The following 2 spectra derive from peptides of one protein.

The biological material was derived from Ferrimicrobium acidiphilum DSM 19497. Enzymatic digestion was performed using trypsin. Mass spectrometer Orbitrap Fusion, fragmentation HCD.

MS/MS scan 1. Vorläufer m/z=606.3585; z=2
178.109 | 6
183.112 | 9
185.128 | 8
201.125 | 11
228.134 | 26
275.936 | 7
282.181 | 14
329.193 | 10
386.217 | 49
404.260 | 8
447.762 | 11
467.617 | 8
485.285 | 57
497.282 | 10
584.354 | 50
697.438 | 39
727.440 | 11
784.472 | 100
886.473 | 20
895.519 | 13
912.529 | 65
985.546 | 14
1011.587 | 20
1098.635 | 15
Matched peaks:
m/z 329.193: y3 +PGR
m/z 386.217: y4 +G
m/z 485.285: y5 +V
m/z 584.354: y6 +V
m/z 697.438: y7 +L
m/z 784.472: y8 +S
m/z 912.529: y9 +Q
m/z 1098.635: y11 +SV
m/z 201.125: b2 +LS
m/z 727.440: b7
m/z 447.762: y9-H2O^2+
m/z 183.112: b2-H2O
m/z 282.181: b3-H2O
m/z 228.134: int. VQ
Shortlist:
- LSVQSLVVGPGR: 99%

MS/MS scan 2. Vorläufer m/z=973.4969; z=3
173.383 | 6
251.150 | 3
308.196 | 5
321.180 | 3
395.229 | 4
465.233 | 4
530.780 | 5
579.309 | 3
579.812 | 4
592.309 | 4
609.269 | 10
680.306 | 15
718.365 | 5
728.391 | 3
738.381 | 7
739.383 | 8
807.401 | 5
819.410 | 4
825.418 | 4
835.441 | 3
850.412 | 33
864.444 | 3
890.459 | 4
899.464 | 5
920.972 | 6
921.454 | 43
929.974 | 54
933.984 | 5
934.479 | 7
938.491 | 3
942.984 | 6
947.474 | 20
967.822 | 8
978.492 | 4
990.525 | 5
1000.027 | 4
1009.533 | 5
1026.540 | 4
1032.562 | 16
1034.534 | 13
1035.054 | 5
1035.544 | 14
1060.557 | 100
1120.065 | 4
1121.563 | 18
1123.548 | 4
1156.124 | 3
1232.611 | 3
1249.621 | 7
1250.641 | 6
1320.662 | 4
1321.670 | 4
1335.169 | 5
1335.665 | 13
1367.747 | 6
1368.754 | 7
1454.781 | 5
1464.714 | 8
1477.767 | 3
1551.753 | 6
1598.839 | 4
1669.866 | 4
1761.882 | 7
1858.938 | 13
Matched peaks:
m/z 321.180: y3 +SSK
m/z 609.269: y5 +C(cam)Q
m/z 680.306: y6 +A
m/z 850.412: y8 +GL
m/z 921.454: y9 +A
m/z 1034.534: y10 +I
m/z 1121.563: y11 +S
m/z 1249.621: y12 +Q
m/z 1320.662: y13 +A
m/z 1464.714: y15 +GS
m/z 1551.753: y16 +S
m/z 1761.882: y18 +PL
m/z 1858.938: y19 +P
m/z 929.974: y19^2+
m/z 718.365: b7
m/z 819.410: b8 +T
m/z 947.474: b9 +Q
m/z 1060.557: b10 +L
m/z 530.780: b10^2+
m/z 579.309: b11^2+ +P
m/z 1367.747: b13 +PL
m/z 1454.781: b14 +S
m/z 1598.839: b16 +GS
m/z 1669.866: b17 +A
m/z 835.441: b17^2+
m/z 899.464: b18^2+ +Q
m/z 942.984: b19^2+ +S
m/z 1035.054: b21^2+ +IA
m/z 920.972: y19-H2O^2+
m/z 465.233: b9-H2O^2+
m/z 890.459: b18-H2O^2+
m/z 933.984: b19-H2O^2+
m/z 934.479: b19-NH3^2+
m/z 990.525: b20-H2O^2+
m/z 1026.540: b21-NH3^2+
m/z 1032.562: a10
m/z 967.822: precursor-NH3^3+
m/z 308.196: int. LPP
m/z 395.229: int. PPLS
m/z 579.812: b11^2+ iso1
m/z 1035.544: y10 iso1
m/z 1321.670: y13 iso1
m/z 1368.754: b13 iso1
Shortlist:
- RAGQASFTQLPPLSGSAQSIAGLAC(cam)QSSK: 99%

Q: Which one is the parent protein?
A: Uncharacterized protein (FEAC_28420, A0A0D8FT56).

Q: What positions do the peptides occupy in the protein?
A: RAGQASFTQLPPLSGSAQSIAGLACQSSK (94-122), LSVQSLVVGPGR (688-699).

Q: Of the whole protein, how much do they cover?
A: The coverage comes to 41 of 741 residues, or 6%.